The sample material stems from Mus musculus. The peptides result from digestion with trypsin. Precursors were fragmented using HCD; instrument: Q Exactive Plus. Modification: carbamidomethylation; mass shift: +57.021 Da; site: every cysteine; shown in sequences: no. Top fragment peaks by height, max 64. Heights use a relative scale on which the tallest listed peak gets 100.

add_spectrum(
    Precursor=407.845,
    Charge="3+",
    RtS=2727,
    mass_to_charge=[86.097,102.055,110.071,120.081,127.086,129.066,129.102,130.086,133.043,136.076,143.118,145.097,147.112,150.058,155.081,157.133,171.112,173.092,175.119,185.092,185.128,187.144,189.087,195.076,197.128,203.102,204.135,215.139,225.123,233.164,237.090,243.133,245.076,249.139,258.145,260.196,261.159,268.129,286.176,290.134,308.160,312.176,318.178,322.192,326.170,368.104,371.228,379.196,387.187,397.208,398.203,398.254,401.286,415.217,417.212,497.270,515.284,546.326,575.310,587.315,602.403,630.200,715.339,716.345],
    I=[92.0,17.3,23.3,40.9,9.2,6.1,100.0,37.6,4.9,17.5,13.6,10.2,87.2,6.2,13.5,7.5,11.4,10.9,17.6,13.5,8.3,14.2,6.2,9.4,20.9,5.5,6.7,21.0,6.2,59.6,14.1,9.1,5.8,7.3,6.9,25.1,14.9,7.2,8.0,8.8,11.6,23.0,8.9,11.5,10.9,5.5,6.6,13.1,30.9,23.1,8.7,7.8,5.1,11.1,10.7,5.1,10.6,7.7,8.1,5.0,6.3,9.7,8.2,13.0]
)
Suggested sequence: CSHFDADEIK
Reliability: highly likely, 90%
PTMs: only the fixed ones | Chemical formula: C51H76N14O19S | Calculated monoisotopic mass: 1220.5132 Da | Backbone bonds with an ion: 3 of 9 | From protein: Calcineurin subunit B type 1 (Ppp3r1, Q63810) | Residues whose order the peaks leave open: C1-D5, A6-E8
Explained peaks: 147.112 = y1; 260.196 = y2; 575.310 = y5; 129.102 = y1-H2O; 130.086 = y1-NH3; 371.228 = y3-H2O; 133.043 = a1; 86.097 = immonium L/I; 102.055 = immonium E; 110.071 = immonium H; 120.081 = immonium F